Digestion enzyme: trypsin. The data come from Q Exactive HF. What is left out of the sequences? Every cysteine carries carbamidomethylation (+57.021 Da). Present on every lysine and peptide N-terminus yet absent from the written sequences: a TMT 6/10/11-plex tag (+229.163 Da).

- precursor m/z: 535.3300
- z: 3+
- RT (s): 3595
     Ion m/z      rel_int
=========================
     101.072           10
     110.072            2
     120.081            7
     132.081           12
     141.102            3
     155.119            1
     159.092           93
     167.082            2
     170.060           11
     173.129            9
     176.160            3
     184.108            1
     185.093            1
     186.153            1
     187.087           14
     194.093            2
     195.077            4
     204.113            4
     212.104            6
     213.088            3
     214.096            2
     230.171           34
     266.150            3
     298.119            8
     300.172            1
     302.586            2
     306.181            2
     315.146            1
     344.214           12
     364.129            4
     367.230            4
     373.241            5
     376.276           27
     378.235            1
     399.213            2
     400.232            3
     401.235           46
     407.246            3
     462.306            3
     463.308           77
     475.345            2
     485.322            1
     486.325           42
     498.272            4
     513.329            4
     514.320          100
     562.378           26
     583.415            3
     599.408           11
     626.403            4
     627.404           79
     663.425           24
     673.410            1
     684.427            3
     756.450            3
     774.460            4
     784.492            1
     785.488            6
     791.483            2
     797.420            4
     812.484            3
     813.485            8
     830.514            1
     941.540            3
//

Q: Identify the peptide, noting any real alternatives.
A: NGILWQTVSK
Confidence: good

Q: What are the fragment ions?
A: 101.072: Imm-Q | 159.092: Imm-W | 230.171: cleaved tag | 300.172: internal LW | 315.146: internal WQ | 344.214: b1 | 373.241: a2 | 376.276: y1 | 401.235: b2 | 463.308: y2 | 486.325: a3 | 514.320: b3 | 562.378: y3 | 599.408: a4 | 627.404: b4 | 663.425: y4 | 774.460: y5-NH3 | 785.488: a5 | 791.483: y5 | 813.485: b5 | 941.540: b6

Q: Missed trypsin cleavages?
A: It has none.

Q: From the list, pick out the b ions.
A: b1, b2, b3, b4, b5 and b6.